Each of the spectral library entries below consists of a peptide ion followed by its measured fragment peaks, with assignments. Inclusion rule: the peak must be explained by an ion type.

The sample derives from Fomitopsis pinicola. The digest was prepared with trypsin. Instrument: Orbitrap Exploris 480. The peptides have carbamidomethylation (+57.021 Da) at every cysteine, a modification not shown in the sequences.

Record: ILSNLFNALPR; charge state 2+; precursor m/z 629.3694
120.081 53 F immonium
175.119 24 y(1)
199.180 52 a(2)
202.083 19 internal-SN
227.175 36 b(2)
255.145 12 y(2)-17
272.172 30 y(2)
315.165 16 internal-LSN
428.250 9 b(4)
570.336 26 y(5)
717.410 47 y(6)
830.488 24 y(7)
944.525 17 y(8)
1031.568 100 y(9)
1144.646 18 y(10)
Estimated probability: 0.99

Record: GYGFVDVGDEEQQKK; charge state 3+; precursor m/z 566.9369
120.081 23 F immonium
129.102 16 y(1)-18
130.086 7 y(1)-17
136.076 66 Y immonium
147.113 13 y(1)
177.102 20 internal-GF-28
187.108 12 internal-VD-28
193.097 100 a(2)
205.097 24 internal-GF
215.103 9 internal-VD
221.092 18 b(2)
275.210 4 y(2)
278.114 9 b(3)
304.166 6 internal-GFV
419.192 10 internal-GFVD
481.234 6 y(8)^2
530.765 6 y(9)^2
588.281 5 y(10)^2
637.819 7 y(11)^2
660.370 4 y(5)
739.861 7 y(13)^2
789.410 5 y(6)
944.431 4 y(8)-17
961.460 40 y(8)
1060.534 12 y(9)
1175.565 19 y(10)
Estimated probability: 0.99